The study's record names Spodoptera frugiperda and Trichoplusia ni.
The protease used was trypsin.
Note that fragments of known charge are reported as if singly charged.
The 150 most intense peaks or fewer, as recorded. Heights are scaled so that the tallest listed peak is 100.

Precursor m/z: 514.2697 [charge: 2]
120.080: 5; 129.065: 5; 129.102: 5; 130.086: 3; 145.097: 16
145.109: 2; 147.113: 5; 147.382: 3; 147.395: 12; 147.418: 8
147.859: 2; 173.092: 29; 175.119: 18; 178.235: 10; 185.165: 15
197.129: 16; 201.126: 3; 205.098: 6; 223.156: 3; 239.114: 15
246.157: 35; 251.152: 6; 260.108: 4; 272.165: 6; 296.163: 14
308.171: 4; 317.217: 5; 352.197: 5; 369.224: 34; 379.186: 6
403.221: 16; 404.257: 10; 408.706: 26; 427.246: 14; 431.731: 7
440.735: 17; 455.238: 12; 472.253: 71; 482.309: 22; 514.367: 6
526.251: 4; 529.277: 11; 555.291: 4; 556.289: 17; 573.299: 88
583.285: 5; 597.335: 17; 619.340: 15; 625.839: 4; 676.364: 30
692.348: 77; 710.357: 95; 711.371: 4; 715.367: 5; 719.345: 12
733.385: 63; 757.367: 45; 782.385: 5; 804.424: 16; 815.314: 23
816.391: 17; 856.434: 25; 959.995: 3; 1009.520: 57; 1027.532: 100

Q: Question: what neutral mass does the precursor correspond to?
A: 1026.525 Da, from (m/z − 1.00728) × 2.

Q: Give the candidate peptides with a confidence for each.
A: FGLHTPEAR (secure, 99%)

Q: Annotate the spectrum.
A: 175.119 (y1); 246.157 (y2); 472.253 (y4); 573.299 (y5); 710.357 (y6); 440.735 (y8++); 205.098 (b2); 455.238 (b4); 556.289 (b5); 782.385 (b7); 555.291 (y5-H2O); 692.348 (y6-H2O); 403.221 (y7-H2O++); 431.731 (y8-H2O++); 427.246 (a4); 1027.532 (prec); 308.171 (internal GLH); 352.197 (internal LHT); 120.080 (F immonium)

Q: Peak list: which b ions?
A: b2, b4, b5 and b7.

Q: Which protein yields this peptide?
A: coproporphyrinogen oxidase (LOC113499803, A0A7E5W6J2, Trichoplusia ni), residues 356 to 364; number of other genes with the same peptide: 1.